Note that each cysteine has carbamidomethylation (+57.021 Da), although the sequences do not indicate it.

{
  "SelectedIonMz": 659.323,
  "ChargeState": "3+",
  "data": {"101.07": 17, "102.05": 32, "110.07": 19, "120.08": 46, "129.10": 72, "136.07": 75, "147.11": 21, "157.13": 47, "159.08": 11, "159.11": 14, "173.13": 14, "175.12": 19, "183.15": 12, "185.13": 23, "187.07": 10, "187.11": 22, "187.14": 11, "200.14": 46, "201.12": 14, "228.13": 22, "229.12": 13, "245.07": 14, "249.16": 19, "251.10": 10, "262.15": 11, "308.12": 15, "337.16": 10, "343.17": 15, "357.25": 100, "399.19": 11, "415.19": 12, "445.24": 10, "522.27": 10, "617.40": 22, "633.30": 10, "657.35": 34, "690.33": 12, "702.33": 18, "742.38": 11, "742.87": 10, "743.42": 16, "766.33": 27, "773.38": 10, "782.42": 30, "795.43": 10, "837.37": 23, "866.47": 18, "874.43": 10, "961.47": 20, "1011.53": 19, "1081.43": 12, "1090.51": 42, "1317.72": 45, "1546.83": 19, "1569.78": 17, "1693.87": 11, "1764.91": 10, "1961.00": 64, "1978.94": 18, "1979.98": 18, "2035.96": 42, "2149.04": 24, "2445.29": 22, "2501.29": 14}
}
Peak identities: 175.12 y1, 262.15 y2, 522.27 y4, 766.33 y6, 837.37 y7, 1081.43 y9, 782.42 b6, 633.30 y5-H2O, 702.33 y6-CH4SO, 249.16 a2, 102.05 imm(E), 120.08 imm(F), 136.07 imm(Y)
Best hit: YIKMFVLDEADEM[+15.9949]LSR
Reliability: probable
Modified residues: oxidation on M13; Elemental formula: C87H138N20O28S2; Calculated mass: 1974.9431 Da; Matched intensity: 23%; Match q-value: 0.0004; Measured neutral mass: 1974.947 Da; Residues whose order the peaks leave open: Y1-V6, D8-E9, D11-E12, M13-L14

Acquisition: The study's record names Homo sapiens and Mus musculus. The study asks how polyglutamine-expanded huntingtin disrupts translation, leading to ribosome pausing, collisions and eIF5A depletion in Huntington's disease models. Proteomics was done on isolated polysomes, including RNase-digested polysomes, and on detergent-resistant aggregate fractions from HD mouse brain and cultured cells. Proteins were proteolysed with trypsin. Processing: isotope clusters collapsed and converted to charge 1; other peaks left as measured.